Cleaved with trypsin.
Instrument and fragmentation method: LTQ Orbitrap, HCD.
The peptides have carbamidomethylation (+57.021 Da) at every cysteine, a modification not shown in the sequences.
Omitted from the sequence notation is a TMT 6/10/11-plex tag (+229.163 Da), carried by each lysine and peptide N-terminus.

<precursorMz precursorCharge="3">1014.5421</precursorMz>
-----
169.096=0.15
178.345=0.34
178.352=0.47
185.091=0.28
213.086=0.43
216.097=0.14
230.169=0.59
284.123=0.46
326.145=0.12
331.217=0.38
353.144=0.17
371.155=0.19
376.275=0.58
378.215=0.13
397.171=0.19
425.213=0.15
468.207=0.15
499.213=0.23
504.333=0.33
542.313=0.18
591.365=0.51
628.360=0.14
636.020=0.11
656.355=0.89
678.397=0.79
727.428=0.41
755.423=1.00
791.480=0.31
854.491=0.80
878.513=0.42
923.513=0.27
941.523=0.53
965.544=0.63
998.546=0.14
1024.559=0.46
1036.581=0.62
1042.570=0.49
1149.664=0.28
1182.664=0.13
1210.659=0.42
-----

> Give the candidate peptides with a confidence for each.
* TPNNVVSTPAPSPDASQLASSLSSQK | very high

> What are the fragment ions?
internal PA 169.096; internal PS 185.091; internal PD 213.086; internal SQ 216.097; whole tag 230.169; internal PDA 284.123; internal PNN 326.145; b1 331.217; internal SPDA 371.155; y1 376.275; internal PSPD 397.171; internal PNNV 425.213; internal PSPDA 468.207; internal PDASQ 499.213; y2 504.333; b3 542.313; y3 591.365; a4 628.360; b4 656.355; y4 678.397; a5 727.428; b5 755.423; y5 791.480; b6 854.491; y6 878.513; b7-18 923.513; b7 941.523; y7 965.544; b8-18 1024.559; y8 1036.581; b8 1042.570; y9 1149.664; a10 1182.664; b10 1210.659

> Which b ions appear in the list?
b1, b3, b4, b5, b6, b7, b8 and b10.